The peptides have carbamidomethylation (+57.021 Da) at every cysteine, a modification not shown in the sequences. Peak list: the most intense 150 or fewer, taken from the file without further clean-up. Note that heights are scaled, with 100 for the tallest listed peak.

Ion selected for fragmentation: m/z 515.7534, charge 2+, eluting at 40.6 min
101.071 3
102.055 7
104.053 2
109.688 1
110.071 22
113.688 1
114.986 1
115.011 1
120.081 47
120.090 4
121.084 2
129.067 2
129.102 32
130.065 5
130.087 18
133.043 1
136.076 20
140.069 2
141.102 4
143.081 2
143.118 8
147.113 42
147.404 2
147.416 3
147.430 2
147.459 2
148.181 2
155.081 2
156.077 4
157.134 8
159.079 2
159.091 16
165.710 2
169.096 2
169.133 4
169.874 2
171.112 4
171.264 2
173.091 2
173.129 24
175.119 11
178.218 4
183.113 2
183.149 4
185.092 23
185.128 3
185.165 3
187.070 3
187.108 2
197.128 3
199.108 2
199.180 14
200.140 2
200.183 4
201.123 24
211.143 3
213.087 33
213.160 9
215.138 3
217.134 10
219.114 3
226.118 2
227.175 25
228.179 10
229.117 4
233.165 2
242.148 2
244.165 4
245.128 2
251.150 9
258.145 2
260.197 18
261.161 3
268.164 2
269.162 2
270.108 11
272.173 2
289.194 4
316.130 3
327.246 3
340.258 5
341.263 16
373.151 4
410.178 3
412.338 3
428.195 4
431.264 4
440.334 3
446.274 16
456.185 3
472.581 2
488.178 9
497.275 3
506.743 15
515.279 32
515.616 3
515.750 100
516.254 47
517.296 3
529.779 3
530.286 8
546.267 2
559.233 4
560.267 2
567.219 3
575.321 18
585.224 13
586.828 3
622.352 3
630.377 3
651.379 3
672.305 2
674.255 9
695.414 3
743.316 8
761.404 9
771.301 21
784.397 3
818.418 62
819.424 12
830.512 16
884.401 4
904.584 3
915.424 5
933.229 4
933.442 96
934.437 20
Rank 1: PDGWEWIK
Probability: 99%
Modifications: none
Mass error: +0.3 ppm
Matched intensity: 56%
Bond coverage: 7 of 7
Peptide ends: one end was not made by the enzyme
Assigned peaks: 147.11 = y1; 260.20 = y2; 446.27 = y3; 575.32 = y4; 761.40 = y5; 818.42 = y6; 933.44 = y7; 213.09 = b2; 270.11 = b3; 456.19 = b4; 585.22 = b5; 771.30 = b6; 884.40 = b7; 129.10 = y1-H2O; 130.09 = y1-NH3; 915.42 = y7-H2O; 567.22 = b5-H2O; 185.09 = a2; 428.20 = a4; 743.32 = a6; 506.74 = precursor-H2O++; 515.75 = precursor++; 316.13 = internal WE; 373.15 = internal GWE; 488.18 = internal DGWE; 559.23 = internal GWEW; 102.06 = E immonium; 159.09 = W immonium; 516.25 = precursor++ 13C; 819.42 = y6 13C; 934.44 = y7 13C

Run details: Recorded for this sample: run type: standard; material: synthetic tryptic peptide pool. Tandem mass spectra were obtained on Orbitrap Fusion ETD by means of HCD fragmentation. Sample: chemically synthesised peptides.